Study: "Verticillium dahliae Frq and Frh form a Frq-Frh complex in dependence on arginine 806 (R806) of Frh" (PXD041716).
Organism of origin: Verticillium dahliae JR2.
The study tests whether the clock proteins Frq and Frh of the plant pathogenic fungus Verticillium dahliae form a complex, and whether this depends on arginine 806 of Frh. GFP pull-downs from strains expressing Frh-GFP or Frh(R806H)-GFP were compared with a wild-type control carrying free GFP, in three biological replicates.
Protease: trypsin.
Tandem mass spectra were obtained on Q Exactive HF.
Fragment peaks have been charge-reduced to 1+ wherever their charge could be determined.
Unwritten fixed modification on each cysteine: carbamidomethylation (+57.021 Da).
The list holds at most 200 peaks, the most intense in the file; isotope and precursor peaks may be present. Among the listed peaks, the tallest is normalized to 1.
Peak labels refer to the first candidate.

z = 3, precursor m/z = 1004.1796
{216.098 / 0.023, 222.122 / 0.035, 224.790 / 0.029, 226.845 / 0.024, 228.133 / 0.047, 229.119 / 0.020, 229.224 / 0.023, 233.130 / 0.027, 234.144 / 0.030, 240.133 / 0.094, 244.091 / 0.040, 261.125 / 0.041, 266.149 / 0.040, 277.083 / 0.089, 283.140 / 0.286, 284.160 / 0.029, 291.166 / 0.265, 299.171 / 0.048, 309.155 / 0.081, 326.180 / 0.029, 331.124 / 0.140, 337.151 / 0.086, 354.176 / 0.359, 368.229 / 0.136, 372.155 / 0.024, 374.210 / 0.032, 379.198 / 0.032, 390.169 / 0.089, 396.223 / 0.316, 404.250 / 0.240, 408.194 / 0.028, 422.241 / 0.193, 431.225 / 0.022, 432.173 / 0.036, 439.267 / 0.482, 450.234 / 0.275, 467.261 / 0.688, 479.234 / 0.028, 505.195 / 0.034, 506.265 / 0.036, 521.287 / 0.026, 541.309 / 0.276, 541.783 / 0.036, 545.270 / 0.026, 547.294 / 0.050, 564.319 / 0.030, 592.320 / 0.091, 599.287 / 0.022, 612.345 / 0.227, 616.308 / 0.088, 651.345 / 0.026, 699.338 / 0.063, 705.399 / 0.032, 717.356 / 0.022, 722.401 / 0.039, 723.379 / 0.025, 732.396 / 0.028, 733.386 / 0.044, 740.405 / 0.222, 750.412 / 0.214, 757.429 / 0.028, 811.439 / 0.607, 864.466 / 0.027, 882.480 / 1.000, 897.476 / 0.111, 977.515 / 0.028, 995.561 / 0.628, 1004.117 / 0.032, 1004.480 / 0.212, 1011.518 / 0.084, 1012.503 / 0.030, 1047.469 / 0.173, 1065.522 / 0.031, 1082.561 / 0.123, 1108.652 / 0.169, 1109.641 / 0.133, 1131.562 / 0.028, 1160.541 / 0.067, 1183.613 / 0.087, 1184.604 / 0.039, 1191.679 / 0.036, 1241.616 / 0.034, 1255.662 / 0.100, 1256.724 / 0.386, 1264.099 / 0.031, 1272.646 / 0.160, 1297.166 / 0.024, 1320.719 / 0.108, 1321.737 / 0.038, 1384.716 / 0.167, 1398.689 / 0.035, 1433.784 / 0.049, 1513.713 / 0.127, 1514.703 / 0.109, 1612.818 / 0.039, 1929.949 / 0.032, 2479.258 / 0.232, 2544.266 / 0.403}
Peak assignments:
| m/z | ion |
|---|---|
| 216.10 | internal-SQ |
| 222.12 | b_3-H2O |
| 228.13 | internal-NL |
| 229.12 | internal-DI |
| 233.13 | internal-M[Oxidation]L-CO |
| 234.14 | y_2 |
| 240.13 | b_3 |
| 244.09 | internal-QD |
| 261.13 | internal-M[Oxidation]L |
| 266.15 | internal-PSV-H2O |
| 277.08 | internal-EM[Oxidation] |
| 283.14 | internal-PAN |
| 284.16 | internal-PSV |
| 291.17 | y_3 |
| 299.17 | internal-ANL |
| 326.18 | a_4 |
| 331.12 | internal-SQD |
| 337.15 | b_4-NH3 |
| 354.18 | b_4 |
| 372.16 | internal-IEM[Oxidation]-H2O |
| 374.21 | internal-M[Oxidation]LL |
| 390.17 | internal-IEM[Oxidation] |
| 396.22 | internal-PANL |
| 404.25 | y_4 |
| 431.23 | internal-PSVF |
| 432.17 | internal-TSQD |
| 439.27 | a_5 |
| 450.23 | b_5-NH3 |
| 467.26 | b_5 |
| 505.20 | internal-DIEM[Oxidation] |
| 541.31 | y_5 |
| 545.27 | internal-PSVFN |
| 547.29 | b_6-NH3 |
| 564.32 | b_6 |
| 612.35 | y_6 |
| 616.31 | internal-PSVFNA |
| 651.35 | b_7 |
| 722.40 | y_7-H2O |
| 723.38 | y_7-NH3 |
| 732.40 | b_8-H2O |
| 733.39 | b_8-NH3 |
| 740.41 | y_7 |
| 750.41 | b_8 |
| 811.44 | y_8 |
| 864.47 | y_9-H2O |
| 882.48 | y_9 |
| 897.48 | b_9 |
| 995.56 | y_10 |
| 1011.52 | b_10 |
| 1065.52 | b_11-NH3 |
| 1082.56 | b_11 |
| 1108.65 | y_11 |
| 1183.61 | b_12 |
| 1191.68 | y_12-CH4SO |
| 1255.66 | y_12 |
| 1272.65 | y_24++ |
| 1320.72 | y_13-CH4SO |
| 1384.72 | y_13 |
| 1398.69 | b_14 |
| 1513.71 | b_15 |
| 1514.70 | b_15 M+1 |
| 1612.82 | y_15 |
| 2544.27 | y_24 |
Leading candidate: APANLPSVFNATSQDIEM[Oxidation]LLAAQAHIGSK
Conf.: near certain, 98%
Other contenders: nothing close
Modifications: oxidation on M18; Chemical formula: C131H212N36O43S; Precursor error: -2.0 ppm; Source protein: Small ribosomal subunit protein uS2 (RPS0, A0A2J8CH84); Protein's organism: Verticillium dahliae; Precursor neutral mass: 3009.517 Da